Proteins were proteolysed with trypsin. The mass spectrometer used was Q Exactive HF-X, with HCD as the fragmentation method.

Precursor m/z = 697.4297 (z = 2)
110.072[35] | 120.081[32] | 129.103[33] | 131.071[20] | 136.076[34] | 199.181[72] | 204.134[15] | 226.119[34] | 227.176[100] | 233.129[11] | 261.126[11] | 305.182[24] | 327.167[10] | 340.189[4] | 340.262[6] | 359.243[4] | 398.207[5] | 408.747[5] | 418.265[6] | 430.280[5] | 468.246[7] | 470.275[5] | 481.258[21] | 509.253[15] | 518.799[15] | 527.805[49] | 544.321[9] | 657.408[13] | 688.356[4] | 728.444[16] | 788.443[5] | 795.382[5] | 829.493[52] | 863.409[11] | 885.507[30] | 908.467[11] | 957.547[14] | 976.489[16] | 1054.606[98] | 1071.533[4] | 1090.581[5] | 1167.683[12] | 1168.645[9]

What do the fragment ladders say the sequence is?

Charge 2+ and m/z 697.4297 put the neutral mass of the precursor at 1392.845 Da.

From a start of water plus a proton (19.018), the y ions read from the C-terminal end:
y ion 359.243: +340.225 = a gap (residues unknown)
y ion 430.280: +71.037 = A
y ion 544.321: +114.041 = N
y ion 657.408: +113.087 = L/I
y ion 728.444: +71.036 = A
y ion 829.493: +101.049 = T
y ion 957.547: +128.054 = Q
y ion 1054.606: +97.059 = P
y ion 1167.683: +113.077 = L/I
Gap between the last y ion and the whole peptide (MH+): 226.17 = perhaps L/I + L/I

b ladder as read from the N-terminus, with a proton (1.007) as the base:
b2 227.176: +226.169 = perhaps L/I + L/I
b3 340.262: +113.086 = L/I

Putting the steps together: [226.169 Da]LPQTALNA[340.225 Da]. This is not a full sequence. L is written for L/I.

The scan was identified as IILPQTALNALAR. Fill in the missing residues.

- II: calculated 226.168, observed 226.169
- LAR: calculated 340.222, observed 340.225
Total: 1392.845 Da calculated, 1392.845 Da from the precursor.

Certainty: 99%
Marked peaks:
| m/z | ion |
|---|---|
| 359.243 | y3 +LAR |
| 430.280 | y4 +A |
| 544.321 | y5 +N |
| 657.408 | y6 +L |
| 728.444 | y7 +A |
| 829.493 | y8 +T |
| 957.547 | y9 +Q |
| 1054.606 | y10 +P |
| 527.805 | y10^2+ |
| 1167.683 | y11 +L |
| 227.176 | b2 +II |
| 340.262 | b3 +L |
| 470.275 | y9-H2O^2+ |
| 518.799 | y10-H2O^2+ |
| 199.181 | a2 |
| 226.119 | internal PQ |
| 327.167 | internal PQT |
| 398.207 | internal PQTA |